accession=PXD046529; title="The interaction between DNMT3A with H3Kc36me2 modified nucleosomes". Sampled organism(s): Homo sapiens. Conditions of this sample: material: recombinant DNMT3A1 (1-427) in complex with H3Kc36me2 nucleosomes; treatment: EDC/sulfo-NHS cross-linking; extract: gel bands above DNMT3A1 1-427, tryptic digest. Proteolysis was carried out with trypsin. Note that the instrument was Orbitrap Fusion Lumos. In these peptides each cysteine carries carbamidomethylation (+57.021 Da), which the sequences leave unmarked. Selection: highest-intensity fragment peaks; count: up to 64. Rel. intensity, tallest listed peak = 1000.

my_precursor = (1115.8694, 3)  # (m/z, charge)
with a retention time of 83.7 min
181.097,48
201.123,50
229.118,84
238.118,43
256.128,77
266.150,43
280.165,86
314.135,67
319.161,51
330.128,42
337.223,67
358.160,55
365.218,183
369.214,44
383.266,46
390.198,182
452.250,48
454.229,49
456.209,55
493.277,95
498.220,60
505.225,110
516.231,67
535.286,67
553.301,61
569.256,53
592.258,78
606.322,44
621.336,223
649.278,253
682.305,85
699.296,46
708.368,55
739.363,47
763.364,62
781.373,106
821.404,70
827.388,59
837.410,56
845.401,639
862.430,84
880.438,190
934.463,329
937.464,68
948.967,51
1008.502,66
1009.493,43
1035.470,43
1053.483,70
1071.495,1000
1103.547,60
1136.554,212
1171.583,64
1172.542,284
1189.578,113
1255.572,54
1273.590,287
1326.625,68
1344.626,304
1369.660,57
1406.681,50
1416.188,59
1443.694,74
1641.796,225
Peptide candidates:
1. VEEASPPAVQQPTDPASPTVATTPEPVGSDAGDK (0.99)
Mods: none; Calculated monoisotopic mass: 3344.5896 Da; Precursor error: -1.0 ppm; Bond coverage: 20 of 33; Protein match: DNA (cytosine-5)-methyltransferase 3A (DNMT3A, Q9Y6K1); Order not shown by the fragments: V1-E2, A4-S5, P6-A8, P12-D14, P15-S17, P18-T19, P24-E25, P26-V27, G32-K34
Peaks accounted for: 201.12 a2; 229.12 b2; 238.12 internal ASP-H2O; 256.13 internal ASP; 266.15 internal PPA; 314.14 internal PTD; 319.16 y3; 330.13 internal EEA; 358.16 b3; 365.22 internal PPAV; 369.21 internal PTVA; 390.20 y4; 454.23 internal PASPT; 456.21 internal PVGSD; 493.28 internal PPAVQ; 498.22 b5-H2O; 505.23 y5; 516.23 b5; 553.30 internal PASPTV; 569.26 internal PTDPAS; 592.26 y6; 621.34 internal PPAVQQ; 649.28 y7; 763.36 b8-H2O; 781.37 b8; 821.40 y17(2+); 827.39 y9-H2O; 845.40 y9; 862.43 b9-H2O; 880.44 b9; 948.97 y20(2+); 1008.50 b10; 1053.48 y11-H2O; 1071.50 y11; 1136.55 b11; 1172.54 y12; 1255.57 y13-H2O; 1273.59 y13; 1326.63 y14-H2O; 1344.63 y14; 1406.68 y29-H2O(2+); 1443.69 y15; 1641.80 y17